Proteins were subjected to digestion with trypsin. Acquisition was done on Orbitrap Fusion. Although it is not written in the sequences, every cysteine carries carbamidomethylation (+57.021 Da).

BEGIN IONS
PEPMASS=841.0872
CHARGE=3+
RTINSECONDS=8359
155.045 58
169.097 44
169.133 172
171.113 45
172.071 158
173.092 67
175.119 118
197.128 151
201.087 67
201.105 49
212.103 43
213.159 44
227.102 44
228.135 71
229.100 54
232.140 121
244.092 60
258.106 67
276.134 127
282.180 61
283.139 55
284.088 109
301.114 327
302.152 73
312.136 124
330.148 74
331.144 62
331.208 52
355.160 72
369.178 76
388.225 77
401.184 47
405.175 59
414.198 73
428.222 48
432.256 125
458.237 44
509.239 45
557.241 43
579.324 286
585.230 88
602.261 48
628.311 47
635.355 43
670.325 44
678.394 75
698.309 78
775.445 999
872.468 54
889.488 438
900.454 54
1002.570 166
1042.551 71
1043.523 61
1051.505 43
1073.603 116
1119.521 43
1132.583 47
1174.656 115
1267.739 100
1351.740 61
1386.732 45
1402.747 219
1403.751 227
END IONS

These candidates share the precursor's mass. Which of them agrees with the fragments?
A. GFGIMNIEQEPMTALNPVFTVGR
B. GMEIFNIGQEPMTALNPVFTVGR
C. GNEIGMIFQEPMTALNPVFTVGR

(C)
The counts of b and y ions that match are 14 for A, 14 for B and 18 for C.

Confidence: almost certain, 99%
Marked peaks:
m/z 155.045: b2-NH3
m/z 169.133: internal-PV-CO
m/z 171.113: internal-IG
m/z 172.071: b2
m/z 173.092: internal-TA
m/z 175.119: y1
m/z 197.128: internal-PV
m/z 201.105: internal-PM-CO
m/z 212.103: internal-NP
m/z 227.102: internal-EP
m/z 228.135: internal-LN
m/z 229.100: internal-PM
m/z 232.140: y2
m/z 244.092: internal-NE
m/z 258.106: internal-QE
m/z 276.134: internal-FQ
m/z 284.088: b3-NH3
m/z 301.114: b3
m/z 302.152: internal-IGM
m/z 312.136: internal-PMT-H2O
m/z 330.148: internal-PMT
m/z 331.208: y3
m/z 355.160: internal-QEP
m/z 388.225: y7 2+
m/z 401.184: internal-PMTA
m/z 405.175: internal-FQE
m/z 414.198: b4
m/z 432.256: y4
m/z 458.237: internal-NPVF
m/z 579.324: y5
m/z 585.230: b6-NH3
m/z 602.261: b6
m/z 628.311: internal-PMTALN
m/z 678.394: y6
m/z 775.445: y7
m/z 872.468: y8-NH3
m/z 889.488: y8
m/z 1002.570: y9
m/z 1073.603: y10
m/z 1119.521: b10
m/z 1174.656: y11
m/z 1402.747: y13
m/z 1403.751: y13 isotope